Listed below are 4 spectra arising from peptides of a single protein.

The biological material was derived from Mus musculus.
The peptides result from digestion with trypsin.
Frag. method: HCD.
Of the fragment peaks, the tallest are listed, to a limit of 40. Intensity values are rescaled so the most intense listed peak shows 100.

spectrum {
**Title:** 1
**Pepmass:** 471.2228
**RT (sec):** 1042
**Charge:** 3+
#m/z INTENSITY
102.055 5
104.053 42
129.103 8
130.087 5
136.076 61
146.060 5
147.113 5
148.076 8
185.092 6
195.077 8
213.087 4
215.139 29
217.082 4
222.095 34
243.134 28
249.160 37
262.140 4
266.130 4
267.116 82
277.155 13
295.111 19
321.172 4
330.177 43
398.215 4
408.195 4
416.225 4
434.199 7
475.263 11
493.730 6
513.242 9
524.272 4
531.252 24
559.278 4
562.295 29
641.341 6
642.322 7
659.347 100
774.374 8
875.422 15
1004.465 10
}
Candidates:
* MYLETDPSGRDK, probability 99%
Annotated peaks: 147.113 y1; 262.140 y2; 475.263 y4; 562.295 y5; 659.347 y6; 330.177 y6++; 774.374 y7; 875.422 y8; 1004.465 y9; 559.278 y10++; 295.111 b2; 408.195 b3; 129.103 y1-H2O; 130.087 y1-NH3; 641.341 y6-H2O; 642.322 y6-NH3; 321.172 y6-H2O++; 493.730 y9-H2O++; 267.116 a2; 185.092 int. PS; 213.087 int. DP; 215.139 int. LE-CO; 217.082 int. TD; 243.134 int. LE; 249.160 int. YL-CO; 277.155 int. YL; 398.215 int. PSGR; 513.242 int. PSGRD; 102.055 immonium E; 104.053 immonium M; 136.076 immonium Y

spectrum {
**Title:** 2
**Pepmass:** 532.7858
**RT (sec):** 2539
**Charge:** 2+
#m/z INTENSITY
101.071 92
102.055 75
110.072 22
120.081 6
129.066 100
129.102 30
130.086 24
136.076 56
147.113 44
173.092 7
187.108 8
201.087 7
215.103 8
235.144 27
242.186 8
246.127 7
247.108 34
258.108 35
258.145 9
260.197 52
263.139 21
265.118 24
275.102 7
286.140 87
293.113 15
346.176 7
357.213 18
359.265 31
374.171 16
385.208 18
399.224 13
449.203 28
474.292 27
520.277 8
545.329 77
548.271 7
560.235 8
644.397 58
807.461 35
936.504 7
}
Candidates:
* GAEYVADVLK, probability 99%
Annotated peaks: 147.113 y1; 260.197 y2; 359.265 y3; 474.292 y4; 545.329 y5; 644.397 y6; 807.461 y7; 936.504 y8; 129.066 b2; 258.108 b3; 129.102 y1-H2O; 130.086 y1-NH3; 242.186 y2-H2O; 101.071 a2; 173.092 int. AE-CO; 187.108 int. DV-CO; 201.087 int. AE; 215.103 int. DV; 235.144 int. YV-CO; 263.139 int. YV; 265.118 int. EY-CO; 275.102 int. EY-H2O; 286.140 int. VAD; 293.113 int. EY; 385.208 int. VADV; 399.224 int. ADVL; 449.203 int. YVAD; 102.055 immonium E; 136.076 immonium Y

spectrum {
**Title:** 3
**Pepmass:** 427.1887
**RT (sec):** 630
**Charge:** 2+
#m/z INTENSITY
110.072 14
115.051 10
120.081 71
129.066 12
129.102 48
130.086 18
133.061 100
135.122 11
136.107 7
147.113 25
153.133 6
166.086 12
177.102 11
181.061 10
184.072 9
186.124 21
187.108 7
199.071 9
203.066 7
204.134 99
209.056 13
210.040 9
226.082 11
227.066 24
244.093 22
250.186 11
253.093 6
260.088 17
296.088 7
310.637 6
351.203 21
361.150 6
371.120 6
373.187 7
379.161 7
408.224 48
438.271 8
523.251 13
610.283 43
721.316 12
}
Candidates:
* DQSDGFGK, probability 99%
Annotated peaks: 147.113 y1; 204.134 y2; 351.203 y3; 408.224 y4; 523.251 y5; 610.283 y6; 244.093 b2; 129.102 y1-H2O; 130.086 y1-NH3; 186.124 y2-H2O; 187.108 y2-NH3; 721.316 y7-NH3; 226.082 b2-H2O; 227.066 b2-NH3; 203.066 int. SD; 260.088 int. SDG; 120.081 immonium F

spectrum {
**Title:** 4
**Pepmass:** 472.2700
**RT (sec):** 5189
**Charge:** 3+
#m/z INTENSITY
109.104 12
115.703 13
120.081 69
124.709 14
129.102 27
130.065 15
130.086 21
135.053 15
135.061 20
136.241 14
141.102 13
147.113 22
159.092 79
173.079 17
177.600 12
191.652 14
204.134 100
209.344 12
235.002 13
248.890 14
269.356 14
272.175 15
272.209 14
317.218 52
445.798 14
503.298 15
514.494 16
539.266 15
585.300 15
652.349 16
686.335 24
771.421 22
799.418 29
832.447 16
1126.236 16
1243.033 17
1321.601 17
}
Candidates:
* LPRNNGFIWIGK, probability 99%
Annotated peaks: 147.113 y1; 204.134 y2; 317.218 y3; 503.298 y4; 652.349 b6; 799.418 b7; 129.102 y1-H2O; 130.086 y1-NH3; 771.421 a7; 539.266 int. PRNNG; 686.335 int. PRNNGF; 120.081 immonium F; 159.092 immonium W

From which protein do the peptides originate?
Scinderin (Scin, Q60604).

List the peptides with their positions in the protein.
DQSDGFGK (351-358), LPRNNGFIWIGK (545-556), GAEYVADVLK (565-574), MYLETDPSGRDK (676-687).

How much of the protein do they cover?
42 of 715 residues; coverage 6%.